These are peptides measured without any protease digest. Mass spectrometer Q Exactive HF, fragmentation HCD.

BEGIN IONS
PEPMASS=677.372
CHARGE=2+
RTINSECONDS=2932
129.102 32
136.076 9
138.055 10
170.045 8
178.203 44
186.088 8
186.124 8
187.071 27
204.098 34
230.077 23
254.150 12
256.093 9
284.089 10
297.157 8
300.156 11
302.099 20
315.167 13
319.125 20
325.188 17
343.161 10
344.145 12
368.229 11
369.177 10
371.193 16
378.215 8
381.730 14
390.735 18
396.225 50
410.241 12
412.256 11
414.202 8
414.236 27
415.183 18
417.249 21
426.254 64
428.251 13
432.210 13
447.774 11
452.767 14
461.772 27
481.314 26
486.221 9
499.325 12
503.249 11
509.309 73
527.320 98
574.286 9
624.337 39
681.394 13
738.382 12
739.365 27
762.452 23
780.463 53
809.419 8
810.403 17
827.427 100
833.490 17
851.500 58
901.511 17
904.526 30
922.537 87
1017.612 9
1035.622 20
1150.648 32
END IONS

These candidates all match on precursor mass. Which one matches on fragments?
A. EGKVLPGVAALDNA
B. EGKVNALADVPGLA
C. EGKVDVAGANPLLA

The answer is EGKVLPGVAALDNA, option A. b and y ions with a match: 19 for A, 3 for B and 5 for C.

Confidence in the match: high
Assigned peaks: 204.098 -> y2+ +NA, 319.125 -> y3+ +D, 432.210 -> y4+ +L, 503.249 -> y5+ +A, 574.286 -> y6+ +A, 827.427 -> y9+ +PGV, 187.071 -> b2+ +EG, 315.167 -> b3+ +K, 414.236 -> b4+ +V, 527.320 -> b5+ +L, 681.394 -> b7+ +PG, 780.463 -> b8+ +V, 390.735 -> b8++, 851.500 -> b9+ +A, 426.254 -> b9++, 922.537 -> b10+ +A, 461.772 -> b10++, 1035.622 -> b11+ +L, 1150.648 -> b12+ +D, 186.088 -> y2-H2O+, 302.099 -> y3-NH3+, 414.202 -> y4-H2O+, 415.183 -> y4-NH3+, 486.221 -> y5-NH3+, 809.419 -> y9-H2O+, 810.403 -> y9-NH3+, 297.157 -> b3-H2O+, 396.225 -> b4-H2O+, 509.309 -> b5-H2O+, 762.452 -> b8-H2O+, 381.730 -> b8-H2O++, 833.490 -> b9-H2O+, 417.249 -> b9-H2O++, 904.526 -> b10-H2O+, 452.767 -> b10-H2O++, 1017.612 -> b11-H2O+, 624.337 -> b13-NH3++, 499.325 -> a5+, 186.124 -> GK internal, 230.077 -> DN internal, 254.150 -> PGV internal, 300.156 -> ALD internal, 325.188 -> PGVA internal, 343.161 -> LDN internal, 371.193 -> AALD internal